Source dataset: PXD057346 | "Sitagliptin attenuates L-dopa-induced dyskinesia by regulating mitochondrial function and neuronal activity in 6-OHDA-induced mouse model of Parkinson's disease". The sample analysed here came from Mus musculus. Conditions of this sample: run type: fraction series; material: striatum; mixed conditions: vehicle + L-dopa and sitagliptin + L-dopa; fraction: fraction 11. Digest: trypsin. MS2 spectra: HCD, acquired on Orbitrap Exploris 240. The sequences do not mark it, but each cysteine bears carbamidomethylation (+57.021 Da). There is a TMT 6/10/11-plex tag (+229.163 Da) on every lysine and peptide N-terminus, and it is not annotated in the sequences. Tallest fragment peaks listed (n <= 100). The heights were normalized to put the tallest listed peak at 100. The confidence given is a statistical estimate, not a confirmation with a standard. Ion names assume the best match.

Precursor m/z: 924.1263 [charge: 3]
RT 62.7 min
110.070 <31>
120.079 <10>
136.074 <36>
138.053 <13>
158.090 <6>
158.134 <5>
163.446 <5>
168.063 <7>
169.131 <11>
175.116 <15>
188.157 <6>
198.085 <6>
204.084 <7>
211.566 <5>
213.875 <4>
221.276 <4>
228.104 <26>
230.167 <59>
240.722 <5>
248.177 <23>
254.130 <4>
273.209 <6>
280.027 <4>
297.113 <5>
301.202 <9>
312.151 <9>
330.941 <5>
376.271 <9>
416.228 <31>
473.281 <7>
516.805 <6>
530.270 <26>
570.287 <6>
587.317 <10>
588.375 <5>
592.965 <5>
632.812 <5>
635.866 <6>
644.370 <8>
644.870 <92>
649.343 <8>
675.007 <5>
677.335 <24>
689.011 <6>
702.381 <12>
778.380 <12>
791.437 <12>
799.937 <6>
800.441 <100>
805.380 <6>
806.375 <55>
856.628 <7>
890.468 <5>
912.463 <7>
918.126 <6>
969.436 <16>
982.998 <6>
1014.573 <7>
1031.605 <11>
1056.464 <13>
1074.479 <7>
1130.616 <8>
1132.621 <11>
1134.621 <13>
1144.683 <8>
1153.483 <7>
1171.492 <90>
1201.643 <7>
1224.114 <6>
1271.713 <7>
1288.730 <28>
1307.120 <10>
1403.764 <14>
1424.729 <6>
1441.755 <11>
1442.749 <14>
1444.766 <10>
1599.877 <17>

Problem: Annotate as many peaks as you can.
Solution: 120.079 is imm. F, 136.074 is imm. Y, 158.090 is y1-NH3, 175.116 is y1, 230.167 is intact tag, 273.209 is a1, 301.202 is b1, 312.151 is internal DPV, 416.228 is b2, 473.281 is y4, 530.270 is b3, 570.287 is y5-NH3, 587.317 is y5, 635.866 is y10-H2O++, 644.870 is y10++, 649.343 is a4, 677.335 is b4, 702.381 is y11++, 778.380 is a5, 791.437 is y13-H2O++, 800.441 is y13++, 806.375 is b5, 918.126 is prec-H2O+++, 969.436 is b6, 982.998 is y16++, 1014.573 is y7-NH3, 1031.605 is y7, 1056.464 is b7, 1144.683 is y8, 1153.483 is b8-H2O, 1171.492 is b8, 1271.713 is y10-NH3, 1288.730 is y10, 1403.764 is y11, 1599.877 is y13

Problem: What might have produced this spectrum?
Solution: ADNFEYSDPVDGSISKNQGLR (very high)

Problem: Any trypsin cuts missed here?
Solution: 1 found, after K16.

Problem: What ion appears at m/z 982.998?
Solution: What appears at m/z 982.998 is y16++, namely the last 16 residues (YSDPVDGSISKNQGLR), charge 2+.